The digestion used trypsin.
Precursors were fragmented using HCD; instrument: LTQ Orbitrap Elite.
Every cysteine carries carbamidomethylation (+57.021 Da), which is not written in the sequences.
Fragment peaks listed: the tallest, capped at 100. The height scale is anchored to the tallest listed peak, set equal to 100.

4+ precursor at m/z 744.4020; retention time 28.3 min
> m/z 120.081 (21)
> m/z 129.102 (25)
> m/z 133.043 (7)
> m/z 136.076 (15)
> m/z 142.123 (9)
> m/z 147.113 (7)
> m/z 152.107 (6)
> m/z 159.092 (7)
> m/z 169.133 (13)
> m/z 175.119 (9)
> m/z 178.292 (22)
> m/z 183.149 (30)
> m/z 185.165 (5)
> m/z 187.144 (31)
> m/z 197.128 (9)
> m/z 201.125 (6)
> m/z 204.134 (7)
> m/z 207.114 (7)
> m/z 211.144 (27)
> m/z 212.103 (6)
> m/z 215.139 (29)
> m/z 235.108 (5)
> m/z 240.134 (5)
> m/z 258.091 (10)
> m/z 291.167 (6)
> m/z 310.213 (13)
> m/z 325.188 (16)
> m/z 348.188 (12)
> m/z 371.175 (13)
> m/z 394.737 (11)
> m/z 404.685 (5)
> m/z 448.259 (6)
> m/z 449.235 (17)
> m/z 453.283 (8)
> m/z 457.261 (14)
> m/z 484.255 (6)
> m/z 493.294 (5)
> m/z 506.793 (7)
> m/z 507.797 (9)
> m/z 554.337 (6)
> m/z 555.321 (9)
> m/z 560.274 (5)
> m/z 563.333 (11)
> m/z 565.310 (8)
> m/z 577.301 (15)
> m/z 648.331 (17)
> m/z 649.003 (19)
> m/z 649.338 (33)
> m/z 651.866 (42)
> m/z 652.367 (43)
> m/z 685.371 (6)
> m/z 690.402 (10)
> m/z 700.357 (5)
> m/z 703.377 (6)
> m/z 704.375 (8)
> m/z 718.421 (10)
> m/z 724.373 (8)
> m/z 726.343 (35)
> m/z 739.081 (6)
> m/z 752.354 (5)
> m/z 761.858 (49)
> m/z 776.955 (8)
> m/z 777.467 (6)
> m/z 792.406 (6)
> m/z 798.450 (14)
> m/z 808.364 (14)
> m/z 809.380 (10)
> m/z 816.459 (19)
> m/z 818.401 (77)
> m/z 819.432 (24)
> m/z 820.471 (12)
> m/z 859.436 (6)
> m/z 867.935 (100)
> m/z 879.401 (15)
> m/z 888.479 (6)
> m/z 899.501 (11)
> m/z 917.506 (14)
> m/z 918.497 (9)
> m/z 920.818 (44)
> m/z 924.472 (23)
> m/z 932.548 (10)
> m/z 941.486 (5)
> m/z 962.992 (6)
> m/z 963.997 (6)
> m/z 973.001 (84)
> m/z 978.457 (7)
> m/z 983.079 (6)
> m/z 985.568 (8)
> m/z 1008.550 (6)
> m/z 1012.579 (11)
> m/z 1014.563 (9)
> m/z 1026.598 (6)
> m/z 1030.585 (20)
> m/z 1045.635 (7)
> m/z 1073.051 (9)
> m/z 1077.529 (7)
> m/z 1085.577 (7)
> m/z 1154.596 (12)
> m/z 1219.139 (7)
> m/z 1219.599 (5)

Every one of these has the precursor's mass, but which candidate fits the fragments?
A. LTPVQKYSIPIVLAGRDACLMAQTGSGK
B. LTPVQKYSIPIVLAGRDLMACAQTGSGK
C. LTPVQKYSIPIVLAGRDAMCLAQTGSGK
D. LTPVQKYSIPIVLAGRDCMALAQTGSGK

(B)

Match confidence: 99%
Ions assigned: 129.102: y1-H2O, 133.043: imm(C(cam)), 136.076: imm(Y), 147.113: y1, 183.149: internal IP-CO, 187.144: a2, 197.128: b2-H2O, 201.125: internal SI, 204.134: y2, 211.144: internal IP, 215.139: b2, 291.167: y3, 310.213: internal PIV, 325.188: internal PVQ, 348.188: y4, 404.685: y8++, 449.235: y5, 453.283: internal PVQK, 506.793: b9-H2O++, 555.321: b10-H2O++, 560.274: y6-NH3, 577.301: y6, 648.331: y7, 649.003: y19+++, 649.338: y19+++ 13C, 703.377: internal PVQKYS, 726.343: y14++, 761.858: y15++, 808.364: y8, 818.401: y16++, 867.935: y17++, 879.401: y9, 888.479: y25+++, 899.501: b8-H2O, 917.506: b8, 920.818: y26+++, 924.472: y18++, 963.997: y19-H2O++, 973.001: y19++, 983.079: b18++, 1012.579: b9-H2O, 1030.585: b9, 1073.051: y21++, 1154.596: y22++